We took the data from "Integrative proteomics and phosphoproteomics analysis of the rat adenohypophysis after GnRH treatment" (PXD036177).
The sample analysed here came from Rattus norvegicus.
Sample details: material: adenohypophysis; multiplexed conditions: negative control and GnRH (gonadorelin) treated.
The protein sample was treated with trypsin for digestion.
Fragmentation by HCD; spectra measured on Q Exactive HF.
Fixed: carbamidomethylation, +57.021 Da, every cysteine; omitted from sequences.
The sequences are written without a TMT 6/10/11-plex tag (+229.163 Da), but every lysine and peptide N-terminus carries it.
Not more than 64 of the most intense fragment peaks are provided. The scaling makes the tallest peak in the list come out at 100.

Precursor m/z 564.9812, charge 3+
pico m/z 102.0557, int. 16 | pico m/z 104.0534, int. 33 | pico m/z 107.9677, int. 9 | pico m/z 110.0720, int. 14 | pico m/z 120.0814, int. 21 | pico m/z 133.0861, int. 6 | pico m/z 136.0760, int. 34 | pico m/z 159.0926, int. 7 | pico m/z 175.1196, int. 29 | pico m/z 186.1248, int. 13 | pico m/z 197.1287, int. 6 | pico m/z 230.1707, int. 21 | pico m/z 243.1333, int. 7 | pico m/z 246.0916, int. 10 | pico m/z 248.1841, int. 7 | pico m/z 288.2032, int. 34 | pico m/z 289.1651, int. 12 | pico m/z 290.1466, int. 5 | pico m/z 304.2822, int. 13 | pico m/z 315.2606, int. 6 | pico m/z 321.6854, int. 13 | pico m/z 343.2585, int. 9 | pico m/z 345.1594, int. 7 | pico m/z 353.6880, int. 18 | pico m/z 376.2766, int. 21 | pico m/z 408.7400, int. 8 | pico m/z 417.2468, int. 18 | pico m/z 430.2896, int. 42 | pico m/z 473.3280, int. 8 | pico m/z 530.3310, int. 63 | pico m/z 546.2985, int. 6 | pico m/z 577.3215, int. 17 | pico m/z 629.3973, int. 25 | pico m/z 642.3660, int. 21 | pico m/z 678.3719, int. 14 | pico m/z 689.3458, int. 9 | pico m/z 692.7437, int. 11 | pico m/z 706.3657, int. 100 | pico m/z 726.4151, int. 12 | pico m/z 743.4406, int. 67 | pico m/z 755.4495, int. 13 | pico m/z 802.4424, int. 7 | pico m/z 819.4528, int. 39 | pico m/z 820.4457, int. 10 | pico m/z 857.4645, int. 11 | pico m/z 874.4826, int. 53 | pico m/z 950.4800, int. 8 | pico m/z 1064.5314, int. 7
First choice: SIM(+15.99)ELMNVLELR
Chance of being right: 0.99
Mass error: +3.8 ppm
Explained intensity: 71%
Cleavages seen: 10 of 11
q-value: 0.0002
Source protein: Structural maintenance of chromosomes protein 3 (Smc3, P97690)
Precursor neutral mass: 1691.922 Da
Stretches of unproven order: S1-I2
Fragment assignments: y1 (175.12), y2 (288.20), y3 (417.25), y4 (530.33), y5 (629.40), y6 (743.44), y7 (874.48), b2 (430.29), b3 (577.32), b4 (706.37), b5 (819.45), b6 (950.48), b7 (1064.53), y6-17 (726.42), y7-17 (857.46), b4-64 (642.37), b5-64 (755.45), a4 (678.37), internal EL (243.13), internal MN (246.09), internal MNV (345.16), imm(E) (102.06), imm(M) (104.05), whole tag (230.17)